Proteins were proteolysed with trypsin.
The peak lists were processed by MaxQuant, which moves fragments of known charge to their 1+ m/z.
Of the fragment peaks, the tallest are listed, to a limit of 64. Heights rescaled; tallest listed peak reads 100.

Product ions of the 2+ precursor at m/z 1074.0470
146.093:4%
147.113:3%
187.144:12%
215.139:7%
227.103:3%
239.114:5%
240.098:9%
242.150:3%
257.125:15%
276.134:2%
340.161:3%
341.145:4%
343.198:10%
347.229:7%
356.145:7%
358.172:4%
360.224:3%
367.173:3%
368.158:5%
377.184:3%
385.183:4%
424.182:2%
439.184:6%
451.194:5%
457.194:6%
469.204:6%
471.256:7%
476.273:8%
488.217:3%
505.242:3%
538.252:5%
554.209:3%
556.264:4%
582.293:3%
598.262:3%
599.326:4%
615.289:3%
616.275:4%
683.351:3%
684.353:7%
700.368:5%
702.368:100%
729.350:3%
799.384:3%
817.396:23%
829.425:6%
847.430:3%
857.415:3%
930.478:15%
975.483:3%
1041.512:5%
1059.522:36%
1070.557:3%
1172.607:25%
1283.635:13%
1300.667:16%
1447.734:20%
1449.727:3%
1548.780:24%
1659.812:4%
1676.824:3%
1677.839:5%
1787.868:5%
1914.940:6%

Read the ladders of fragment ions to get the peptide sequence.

The precursor's neutral mass is 2146.079 Da, given m/z 1074.0470 and charge 2+.

From a start of water plus a proton (19.018), the y ions read from the C-terminal end:
y1 147.113: +128.095 = K
y3 347.229: +200.116 = possibly L/I + S, or T + V (order not shown)
y4 476.273: +129.044 = E
y6 702.368: +226.095 = possibly E + P (order not shown)
y7 817.396: +115.028 = D
y8 930.478: +113.082 = L/I
y9 1059.522: +129.044 = E
y10 1172.607: +113.085 = L/I
y11 1300.667: +128.060 = Q
y12 1447.734: +147.067 = F
y13 1548.780: +101.046 = T
Beyond the last y ion, up to the whole peptide (MH+): 598.31 = unidentified residues

Series: b; read from: N-terminus; start: a proton (1.007):
b2 215.139: +214.132 = possibly L/I + T (order not shown)
b3 343.198: +128.059 = Q
b4 471.256: +128.058 = Q
b6 700.368: +229.112 = possibly Q + T (order not shown)
b7 847.430: +147.062 = F
b8 975.483: +128.053 = Q

Joining the ladders at b 471.256 and y 1548.780: 128.06 = Q

These steps get as far as (214.132 Da)QQQTFQLELD(226.095 Da)E(200.116 Da)K, leaving the gaps open. Mass does not tell L from I, so L stands for either.

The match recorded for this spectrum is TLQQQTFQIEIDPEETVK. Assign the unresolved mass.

TL accounts for the 214.132 gap (calc. 214.132).
PE accounts for the 226.095 gap (calc. 226.095).
TV accounts for the 200.116 gap (calc. 200.116).
Peptide mass: 2146.079 Da (calculated).

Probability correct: 99%
Peak labels: 147.113 -> y1, 187.144 -> a2, 215.139 -> b2, 227.103 -> internal PE, 242.150 -> internal LQ, 257.125 -> internal QQ, 276.134 -> internal FQ, 340.161 -> internal QQT-H2O, 343.198 -> b3, 347.229 -> y3, 356.145 -> internal PEE, 358.172 -> internal QQT, 377.184 -> internal QTF, 385.183 -> internal QQQ, 457.194 -> internal PEET, 471.256 -> b4, 476.273 -> y4, 505.242 -> internal QQTF, 556.264 -> internal PEETV, 582.293 -> b5-NH3, 684.353 -> y6-H2O, 700.368 -> b6, 702.368 -> y6, 799.384 -> y7-H2O, 817.396 -> y7, 829.425 -> b7-H2O, 847.430 -> b7, 930.478 -> y8, 975.483 -> b8, 1041.512 -> y9-H2O, 1059.522 -> y9, 1070.557 -> b9-H2O, 1172.607 -> y10, 1283.635 -> y11-NH3, 1300.667 -> y11, 1447.734 -> y12, 1548.780 -> y13, 1659.812 -> y14-NH3, 1787.868 -> y15-NH3, 1914.940 -> y16-H2O